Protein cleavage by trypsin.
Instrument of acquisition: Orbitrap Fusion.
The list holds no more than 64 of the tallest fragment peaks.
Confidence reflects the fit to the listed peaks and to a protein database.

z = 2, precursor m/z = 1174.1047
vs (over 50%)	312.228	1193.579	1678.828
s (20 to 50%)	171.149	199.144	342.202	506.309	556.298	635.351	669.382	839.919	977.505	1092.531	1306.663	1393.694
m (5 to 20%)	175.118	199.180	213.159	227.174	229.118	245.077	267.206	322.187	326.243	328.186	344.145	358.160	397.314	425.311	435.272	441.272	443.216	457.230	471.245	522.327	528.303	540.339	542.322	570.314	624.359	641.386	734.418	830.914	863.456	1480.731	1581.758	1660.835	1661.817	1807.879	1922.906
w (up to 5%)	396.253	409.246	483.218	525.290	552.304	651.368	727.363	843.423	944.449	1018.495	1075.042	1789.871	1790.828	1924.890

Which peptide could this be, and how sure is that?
{"VVILDEPTSSLTDNEVEALFR": "99%"}

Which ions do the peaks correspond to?
mz,ion
1678.83,y15
312.23,b3
1193.58,y10
199.14,b2
839.92,y15 2+
1393.69,y12
1306.66,y11
977.51,y8
635.35,y5
342.20,internal ILD
506.31,y4
171.15,a2
669.38,b6
1092.53,y9
322.19,y2
1480.73,y13
540.34,b5
435.27,y3
734.42,y6
358.16,internal LDE
1922.91,y17
471.25,internal ILDE
1807.88,y16
425.31,b4
175.12,y1
830.91,y15-H2O 2+
229.12,internal LD
641.39,a6
199.18,internal IL-CO
441.27,internal VILD
863.46,y7
326.24,internal VIL
397.31,a4
227.17,internal IL
245.08,internal DE
522.33,b5-H2O
213.16,internal VI
1018.50,y18 2+
1075.04,y19 2+
651.37,b6-H2O
1789.87,y16-H2O

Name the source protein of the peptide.
Ribose/galactose/methyl galactoside import ATP-binding protein (CLOSTASPAR_03033, C0D196, [Clostridium] asparagiforme), residues 98 to 118.